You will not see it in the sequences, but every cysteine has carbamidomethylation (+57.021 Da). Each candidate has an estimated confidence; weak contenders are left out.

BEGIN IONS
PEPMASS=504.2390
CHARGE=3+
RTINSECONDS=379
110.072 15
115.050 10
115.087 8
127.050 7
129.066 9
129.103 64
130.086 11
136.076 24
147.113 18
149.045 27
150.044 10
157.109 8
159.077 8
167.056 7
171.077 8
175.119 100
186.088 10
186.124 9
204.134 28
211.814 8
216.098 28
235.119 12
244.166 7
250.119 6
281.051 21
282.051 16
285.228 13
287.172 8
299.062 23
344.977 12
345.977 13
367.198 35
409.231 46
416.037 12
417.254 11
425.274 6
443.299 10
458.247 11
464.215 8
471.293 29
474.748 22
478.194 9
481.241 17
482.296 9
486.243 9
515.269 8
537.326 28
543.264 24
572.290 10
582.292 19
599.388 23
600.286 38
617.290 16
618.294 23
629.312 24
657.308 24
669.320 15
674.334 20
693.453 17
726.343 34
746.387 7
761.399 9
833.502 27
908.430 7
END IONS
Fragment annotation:
y1 +K 147.11
y2 +G 204.13
y3 +Y 367.20
y4 +N 481.24
y5 +T 582.29
y6 +S 669.32
y7 +G 726.34
b5 486.24
b6 +G 543.26
b7 +G 600.29
b8 +G 657.31
y1-18 129.10
y1-17 130.09
y2-18 186.12
y4-17 464.22
a5 458.25
a6 515.27
a7 572.29
a8 629.31
immonium Y 136.08
Likeliest peptide: GNR(+14.02)GSGGGQGSTNYGK
Confidence: likely
Neutral mass: 1509.695 Da

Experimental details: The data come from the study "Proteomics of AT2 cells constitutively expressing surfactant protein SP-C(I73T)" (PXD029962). Taxonomy: Mus musculus. The sample: strain: C57BL/6J; material: isolated lung alveolar type 2 cells; genotype: Sftpc I73T knock-in (I73T/CreERT). The peptides result from digestion with trypsin. Fragmentation: HCD; instrument: Q Exactive HF.